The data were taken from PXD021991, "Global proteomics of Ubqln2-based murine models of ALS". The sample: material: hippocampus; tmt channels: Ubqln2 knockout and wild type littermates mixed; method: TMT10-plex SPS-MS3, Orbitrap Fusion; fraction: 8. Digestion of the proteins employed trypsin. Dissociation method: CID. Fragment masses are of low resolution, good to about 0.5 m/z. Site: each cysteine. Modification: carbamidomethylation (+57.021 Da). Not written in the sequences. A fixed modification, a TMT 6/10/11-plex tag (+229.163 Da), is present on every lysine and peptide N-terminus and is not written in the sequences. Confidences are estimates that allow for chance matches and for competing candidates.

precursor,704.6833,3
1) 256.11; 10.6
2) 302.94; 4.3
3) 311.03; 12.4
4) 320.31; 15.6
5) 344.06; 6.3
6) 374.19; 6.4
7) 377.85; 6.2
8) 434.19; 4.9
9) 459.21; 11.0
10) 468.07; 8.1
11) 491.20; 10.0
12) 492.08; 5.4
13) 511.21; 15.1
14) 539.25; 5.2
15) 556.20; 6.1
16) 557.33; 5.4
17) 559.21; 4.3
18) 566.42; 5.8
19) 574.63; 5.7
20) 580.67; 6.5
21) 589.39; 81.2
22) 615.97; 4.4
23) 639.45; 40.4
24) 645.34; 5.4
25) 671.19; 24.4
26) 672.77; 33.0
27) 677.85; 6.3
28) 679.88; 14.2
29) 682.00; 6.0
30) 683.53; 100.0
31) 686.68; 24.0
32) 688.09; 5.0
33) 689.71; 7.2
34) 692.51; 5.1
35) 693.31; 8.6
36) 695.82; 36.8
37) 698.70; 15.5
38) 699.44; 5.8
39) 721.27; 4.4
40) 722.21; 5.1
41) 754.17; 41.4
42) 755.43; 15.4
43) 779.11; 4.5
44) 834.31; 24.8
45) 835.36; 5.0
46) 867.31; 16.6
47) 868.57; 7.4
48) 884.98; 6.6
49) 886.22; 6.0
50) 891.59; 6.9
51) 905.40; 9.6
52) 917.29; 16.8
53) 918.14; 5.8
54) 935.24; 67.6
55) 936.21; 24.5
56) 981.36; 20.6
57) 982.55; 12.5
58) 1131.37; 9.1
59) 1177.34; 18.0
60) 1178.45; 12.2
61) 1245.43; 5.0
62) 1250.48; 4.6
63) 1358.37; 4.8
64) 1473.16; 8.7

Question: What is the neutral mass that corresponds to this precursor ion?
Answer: Evaluating 3 × (m/z − 1.00728) gives 2111.028 Da.

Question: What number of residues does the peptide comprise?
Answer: 17 residues.

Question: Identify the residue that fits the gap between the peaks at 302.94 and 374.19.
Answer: The two peaks differ by 71.25; this matches alanine (A), residue mass 71.04.

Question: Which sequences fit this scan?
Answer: NPDDYTPVNIDGAHAQR
Reliability: very strong

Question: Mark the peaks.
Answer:
256.11 y4++
302.94 y2
320.31 y6++
344.06 b1
374.19 y3
434.19 y8++
468.07 b6++
491.20 y9++
511.21 y4
539.25 b3-NH3
556.20 b3
566.42 b8++
589.39 y11++
639.45 y6 or y12++
671.19 b4
679.88 b10++
698.70 precursor-H2O+++
721.27 y13++
754.17 y7
834.31 b5
835.36 b5 isotope
867.31 y8
884.98 y16++
905.40 b15++
917.29 b6-H2O
918.14 b6-H2O isotope
935.24 b6
936.21 b6 isotope
981.36 y9
982.55 y9 isotope
1131.37 b8
1177.34 y11
1178.45 y11 isotope
1245.43 b9
1358.37 b10